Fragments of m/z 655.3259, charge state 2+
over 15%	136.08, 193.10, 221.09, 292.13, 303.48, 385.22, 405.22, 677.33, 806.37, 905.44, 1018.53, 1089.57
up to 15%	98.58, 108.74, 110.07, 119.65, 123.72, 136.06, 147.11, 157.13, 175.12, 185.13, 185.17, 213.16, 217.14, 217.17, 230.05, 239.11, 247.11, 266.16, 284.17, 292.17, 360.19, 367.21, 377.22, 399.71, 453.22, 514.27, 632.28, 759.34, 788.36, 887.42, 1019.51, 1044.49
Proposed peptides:
  GYALVEYETHK	99%
Chemical formula: C60H88N14O19
Calculated monoisotopic mass: 1308.6350 Da
Error: +1.7 ppm
Explained intensity: 85%
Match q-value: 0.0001
Measured neutral mass: 1308.637 Da
Residues whose order the peaks leave open: G1-Y2
What each peak is: 147.11 y1, 284.17 y2, 385.22 y3, 514.27 y4, 677.33 y5, 806.37 y6, 905.44 y7, 453.22 y7^2+, 1018.53 y8, 1089.57 y9, 221.09 b2, 292.13 b3, 405.22 b4, 266.16 y2-H2O, 367.21 y3-H2O, 788.36 y6-H2O, 887.42 y7-H2O, 193.10 a2, 377.22 a4, 157.13 int. AL-CO, 185.13 int. AL, 185.17 int. LV-CO, 213.16 int. LV, 239.11 int. TH, 110.07 imm H, 136.08 imm Y

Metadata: Sample origin: Drosophila melanogaster. Cells were separated with a subcellular protein fractionation kit with an adapted MNase step, then digested by iST with SP3. Peptides were run on nanoLC C18 with a 50-min gradient and DDA on a Q Exactive HF or Orbitrap Exploris 480. Recorded for this sample: material: cultured cells; medium: Schneider's Drosophila medium; time: 48 h. Enzyme: trypsin. Instrument: Q Exactive HF; fragmentation: HCD.